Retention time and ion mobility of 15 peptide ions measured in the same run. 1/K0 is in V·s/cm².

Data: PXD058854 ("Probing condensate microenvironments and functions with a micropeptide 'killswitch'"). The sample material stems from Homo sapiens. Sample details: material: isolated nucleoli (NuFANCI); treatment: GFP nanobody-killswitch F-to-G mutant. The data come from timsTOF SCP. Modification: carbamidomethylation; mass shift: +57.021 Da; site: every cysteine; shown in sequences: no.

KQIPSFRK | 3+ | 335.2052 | 13.3 min | 0.668
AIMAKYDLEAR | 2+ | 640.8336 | 25.7 min | 0.995
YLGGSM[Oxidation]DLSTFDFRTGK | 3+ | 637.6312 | 38.2 min | 0.858
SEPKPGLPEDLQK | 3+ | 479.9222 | 23.5 min | 0.790
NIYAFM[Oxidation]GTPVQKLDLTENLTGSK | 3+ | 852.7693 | 45.8 min | 0.967
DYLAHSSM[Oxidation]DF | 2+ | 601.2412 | 28.1 min | 0.894
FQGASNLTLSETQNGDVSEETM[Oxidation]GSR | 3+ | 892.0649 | 30.4 min | 0.994
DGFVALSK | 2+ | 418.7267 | 27.6 min | 0.753
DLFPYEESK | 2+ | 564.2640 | 33.1 min | 0.882
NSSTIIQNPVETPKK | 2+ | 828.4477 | 23.9 min | 1.097
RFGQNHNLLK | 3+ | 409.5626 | 15.8 min | 0.727
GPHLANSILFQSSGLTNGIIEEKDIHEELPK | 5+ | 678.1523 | 45.9 min | 0.973
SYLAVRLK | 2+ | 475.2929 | 26.3 min | 0.833
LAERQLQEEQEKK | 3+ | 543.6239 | 12.5 min | 0.797
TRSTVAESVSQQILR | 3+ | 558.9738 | 31.1 min | 0.890